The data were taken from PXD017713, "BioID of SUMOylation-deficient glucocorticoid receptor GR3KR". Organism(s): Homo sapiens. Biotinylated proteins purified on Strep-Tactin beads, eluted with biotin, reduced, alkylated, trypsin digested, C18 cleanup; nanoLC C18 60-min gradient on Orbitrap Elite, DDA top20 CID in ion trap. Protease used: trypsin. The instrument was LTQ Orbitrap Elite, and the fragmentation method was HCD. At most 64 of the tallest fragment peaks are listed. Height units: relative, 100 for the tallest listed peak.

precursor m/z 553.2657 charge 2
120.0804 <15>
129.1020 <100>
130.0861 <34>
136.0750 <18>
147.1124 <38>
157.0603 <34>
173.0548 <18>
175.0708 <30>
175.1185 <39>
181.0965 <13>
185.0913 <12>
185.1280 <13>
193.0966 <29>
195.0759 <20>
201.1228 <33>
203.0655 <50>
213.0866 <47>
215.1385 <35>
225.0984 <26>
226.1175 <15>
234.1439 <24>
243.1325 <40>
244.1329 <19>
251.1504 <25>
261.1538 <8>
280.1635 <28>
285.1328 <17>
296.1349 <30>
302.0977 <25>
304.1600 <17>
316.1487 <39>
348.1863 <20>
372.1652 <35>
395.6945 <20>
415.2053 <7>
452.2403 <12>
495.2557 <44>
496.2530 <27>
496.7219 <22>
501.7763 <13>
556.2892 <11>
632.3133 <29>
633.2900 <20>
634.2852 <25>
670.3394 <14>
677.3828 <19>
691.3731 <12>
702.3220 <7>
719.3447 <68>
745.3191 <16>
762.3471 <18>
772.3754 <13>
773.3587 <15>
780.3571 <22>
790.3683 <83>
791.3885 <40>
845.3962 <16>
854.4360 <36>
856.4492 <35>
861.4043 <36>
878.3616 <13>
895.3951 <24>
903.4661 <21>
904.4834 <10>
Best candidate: SDIASHFSNK
Certainty: firm
Competing matches: none close
Modifications: none
Molecular formula: C47H72N14O17
Explained intensity: 37%
Species: Homo sapiens
Residues whose order the peaks leave open: S1-D2
Annotation:
120.0804 <15> imm(F)
129.1020 <100> y1-H2O
130.0861 <34> y1-NH3
136.0750 <18> unassigned
147.1124 <38> y1
157.0603 <34> unassigned
173.0548 <18> unassigned
175.0708 <30> a2
175.1185 <39> unassigned
181.0965 <13> unassigned
185.0913 <12> unassigned
185.1280 <13> unassigned
193.0966 <29> unassigned
195.0759 <20> unassigned
201.1228 <33> unassigned
203.0655 <50> b2
213.0866 <47> unassigned
215.1385 <35> unassigned
225.0984 <26> unassigned
226.1175 <15> unassigned
234.1439 <24> unassigned
243.1325 <40> unassigned
244.1329 <19> unassigned
251.1504 <25> unassigned
261.1538 <8> y2
280.1635 <28> unassigned
285.1328 <17> unassigned
296.1349 <30> int. ASH
302.0977 <25> unassigned
304.1600 <17> unassigned
316.1487 <39> b3
348.1863 <20> y3
372.1652 <35> int. SHF
395.6945 <20> y7 2+
415.2053 <7> unassigned
452.2403 <12> y8 2+
495.2557 <44> y4
496.2530 <27> unassigned
496.7219 <22> unassigned
501.7763 <13> unassigned
556.2892 <11> unassigned
632.3133 <29> y5
633.2900 <20> unassigned
634.2852 <25> unassigned
670.3394 <14> unassigned
677.3828 <19> unassigned
691.3731 <12> unassigned
702.3220 <7> y6-NH3
719.3447 <68> y6
745.3191 <16> unassigned
762.3471 <18> unassigned
772.3754 <13> y7-H2O
773.3587 <15> y7-NH3
780.3571 <22> unassigned
790.3683 <83> unassigned
791.3885 <40> unassigned
845.3962 <16> unassigned
854.4360 <36> unassigned
856.4492 <35> unassigned
861.4043 <36> unassigned
878.3616 <13> unassigned
895.3951 <24> unassigned
903.4661 <21> y8
904.4834 <10> unassigned